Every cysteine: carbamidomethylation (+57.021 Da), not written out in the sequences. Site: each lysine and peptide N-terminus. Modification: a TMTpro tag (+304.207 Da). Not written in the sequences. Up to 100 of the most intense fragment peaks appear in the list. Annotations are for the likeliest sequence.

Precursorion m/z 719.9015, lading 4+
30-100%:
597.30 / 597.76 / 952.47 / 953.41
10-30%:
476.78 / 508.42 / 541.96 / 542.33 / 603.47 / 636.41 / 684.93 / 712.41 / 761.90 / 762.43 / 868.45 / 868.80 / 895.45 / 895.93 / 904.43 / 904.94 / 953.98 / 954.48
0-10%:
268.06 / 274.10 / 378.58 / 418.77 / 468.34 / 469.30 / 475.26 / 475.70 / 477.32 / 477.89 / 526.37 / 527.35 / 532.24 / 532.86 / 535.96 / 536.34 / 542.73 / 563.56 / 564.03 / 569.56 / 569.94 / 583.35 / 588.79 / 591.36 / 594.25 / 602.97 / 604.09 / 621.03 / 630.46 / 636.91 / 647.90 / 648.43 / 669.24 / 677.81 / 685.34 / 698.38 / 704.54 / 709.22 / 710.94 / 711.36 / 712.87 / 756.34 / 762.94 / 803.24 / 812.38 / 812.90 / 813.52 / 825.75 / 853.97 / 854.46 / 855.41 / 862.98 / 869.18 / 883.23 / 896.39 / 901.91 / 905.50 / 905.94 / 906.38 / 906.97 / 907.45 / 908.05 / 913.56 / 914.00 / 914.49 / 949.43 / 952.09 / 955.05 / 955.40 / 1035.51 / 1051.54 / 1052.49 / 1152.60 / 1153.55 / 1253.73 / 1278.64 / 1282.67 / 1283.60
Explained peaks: 274.10 y2; 532.24 y4; 756.34 y6; 952.47 y8; 476.78 y8++; 1051.54 y9; 1152.60 y10; 1253.73 y11; 712.41 b7++; 761.90 b8++; 812.38 b9++; 913.56 b11++; 868.80 b18+++; 904.43 b11-H2O++; 953.98 b12-H2O++; 953.41 y8 isotope; 1052.49 y9 isotope; 1153.55 y10 isotope
Putative IDs: {"KVVETEEVTTTVPVSHEEVR": 0.99}
Formula: C113[13C]14H212N28[15N]4O42; Bond coverage: 9 of 19; Species: Streptomyces formicae; Neutral mass: 2875.577 Da; Order not shown by the fragments: K1-E7, P13-V14, S15-H16, V19-R20

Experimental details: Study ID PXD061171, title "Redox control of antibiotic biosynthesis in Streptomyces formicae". The sample originates from Streptomyces formicae. The sample: material: whole-cell biomass; medium: SFM agar; time: 5 days growth. The proteins were cleaved with trypsin. Which instrument and fragmentation? Orbitrap Eclipse and CID. Fragments were measured at unit resolution, so match them within 0.5 m/z.